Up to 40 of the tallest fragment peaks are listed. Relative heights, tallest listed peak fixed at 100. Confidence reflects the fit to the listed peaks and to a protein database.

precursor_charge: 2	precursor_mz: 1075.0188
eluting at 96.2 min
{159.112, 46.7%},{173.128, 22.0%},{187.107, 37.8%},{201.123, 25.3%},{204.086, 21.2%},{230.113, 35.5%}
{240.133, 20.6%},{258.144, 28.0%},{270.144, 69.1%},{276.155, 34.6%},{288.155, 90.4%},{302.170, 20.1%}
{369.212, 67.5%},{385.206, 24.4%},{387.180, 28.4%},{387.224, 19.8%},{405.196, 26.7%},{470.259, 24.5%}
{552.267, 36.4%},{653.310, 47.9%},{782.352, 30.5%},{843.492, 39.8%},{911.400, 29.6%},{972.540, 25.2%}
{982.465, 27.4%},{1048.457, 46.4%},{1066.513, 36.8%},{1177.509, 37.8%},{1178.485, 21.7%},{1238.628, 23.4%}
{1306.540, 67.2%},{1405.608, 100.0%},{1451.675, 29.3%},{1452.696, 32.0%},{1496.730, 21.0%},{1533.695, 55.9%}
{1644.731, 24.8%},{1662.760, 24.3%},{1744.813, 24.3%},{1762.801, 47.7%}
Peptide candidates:
#1 SVTVTQKVEEHEETFEEK | 0.99
Chemical formula: C92H145N23O36 | Calculated monoisotopic mass: 2148.0223 Da | Matched intensity: 84% | Bond coverage: 14 of 17 | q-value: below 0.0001 | Precursor neutral mass: 2148.023 Da
Peak labels: [(276.155, "y2"), (405.196, "y3"), (552.267, "y4"), (653.310, "y5"), (782.352, "y6"), (911.400, "y7"), (1048.457, "y8"), (1177.509, "y9"), (1306.540, "y10"), (1405.608, "y11"), (1533.695, "y12"), (1762.801, "y14"), (187.107, "b2"), (288.155, "b3"), (387.224, "b4"), (843.492, "b8"), (972.540, "b9"), (1238.628, "b11"), (1496.730, "b13"), (1744.813, "b15"), (258.144, "y2-H2O"), (1644.731, "y13-NH3"), (270.144, "b3-H2O"), (369.212, "b4-H2O"), (470.259, "b5-H2O"), (159.112, "a2"), (1066.513, "precursor-NH3++"), (173.128, "int VT-CO"), (201.123, "int VT"), (230.113, "int TQ"), (302.170, "int TVT")]

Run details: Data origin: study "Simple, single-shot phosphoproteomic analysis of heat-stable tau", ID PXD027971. The study covers Macaca mulatta and Rattus norvegicus. The study develops an antibody-free, single-shot LC-MS/MS method to profile phosphorylation across the whole heat-stable tau protein, first in young versus aged rat frontal cortex and then in rhesus macaque prefrontal cortex. Macaques of different ages, young (<18 years) and aged (>18 years), including an aged animal with known low tau phosphorylation, were analysed. Each sample was run as total lysate and after TiO2 phosphopeptide enrichment, using either DTT or TCEP reduction. Conditions of this sample: material: dorsolateral prefrontal cortex; time: 28.6 years of age; age group: aged; extract: heat-stable fraction, total lysate (unenriched). Protein cleavage by trypsin. Which instrument? Q Exactive.